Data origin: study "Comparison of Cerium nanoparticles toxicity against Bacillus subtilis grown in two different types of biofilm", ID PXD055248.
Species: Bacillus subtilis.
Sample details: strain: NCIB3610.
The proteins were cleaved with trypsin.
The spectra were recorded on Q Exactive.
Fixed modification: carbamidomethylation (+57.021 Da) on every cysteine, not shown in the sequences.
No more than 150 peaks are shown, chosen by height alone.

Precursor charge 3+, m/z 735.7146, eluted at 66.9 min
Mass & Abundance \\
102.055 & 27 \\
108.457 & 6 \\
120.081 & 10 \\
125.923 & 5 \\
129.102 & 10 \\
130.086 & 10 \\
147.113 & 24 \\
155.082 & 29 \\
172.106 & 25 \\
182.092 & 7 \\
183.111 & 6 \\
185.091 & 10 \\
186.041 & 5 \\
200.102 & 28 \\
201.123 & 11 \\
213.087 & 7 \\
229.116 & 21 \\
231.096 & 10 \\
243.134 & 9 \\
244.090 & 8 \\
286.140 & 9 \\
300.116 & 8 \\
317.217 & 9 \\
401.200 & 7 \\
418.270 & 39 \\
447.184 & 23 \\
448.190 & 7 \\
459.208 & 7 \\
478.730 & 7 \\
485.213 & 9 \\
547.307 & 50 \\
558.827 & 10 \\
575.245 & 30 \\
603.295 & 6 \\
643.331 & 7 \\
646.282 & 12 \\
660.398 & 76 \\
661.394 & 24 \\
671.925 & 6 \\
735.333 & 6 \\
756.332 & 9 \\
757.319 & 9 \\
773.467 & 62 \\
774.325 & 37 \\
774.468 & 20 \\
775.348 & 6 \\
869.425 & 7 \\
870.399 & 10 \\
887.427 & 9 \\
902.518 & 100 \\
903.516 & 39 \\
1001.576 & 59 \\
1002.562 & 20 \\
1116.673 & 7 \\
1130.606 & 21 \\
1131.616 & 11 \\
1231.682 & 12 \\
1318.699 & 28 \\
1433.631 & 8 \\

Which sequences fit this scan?
QAPSFDQLSTEVEILETGIK
Estimated probability: 0.99
Runners-up: nothing close

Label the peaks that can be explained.
ion	m/z
y1	147.113
y3	317.217
y4	418.270
y5	547.307
y6	660.398
y7	773.467
y8	902.518
y9	1001.576
y10	1130.606
y11	1231.682
y12	1318.699
b2	200.102
b6	646.282
b7	774.325
b8	887.427
y1-H2O	129.102
y1-NH3	130.086
y4-NH3^2	201.123
b2-H2O	182.092
b7-H2O	756.332
b7-NH3	757.319
b8-H2O	869.425
b8-NH3	870.399
a2	172.106
int. PS	185.091
int. TE-H2O	213.087
int. EV	229.116
int. TE	231.096
int. EI	243.134
int. LETG	401.200
int. PSFD	447.184
int. TEVE	459.208
int. PSFDQ	575.245
imm(E)	102.055
imm(F)	120.081
int. PSFD 13C	448.190
y7 13C	774.468
y8 13C	903.516
y10 13C	1131.616

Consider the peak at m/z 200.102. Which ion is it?
The signal at m/z 200.102 is annotated b2: the first 2 residues (QA), charge 1+.

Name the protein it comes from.
ATP synthase subunit beta (atpD, P37809), residues 121 to 140.

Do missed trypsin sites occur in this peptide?
Count: 0.

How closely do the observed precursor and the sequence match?
The calculated m/z equals 735.7144; accordingly, the error equals +0.3 ppm.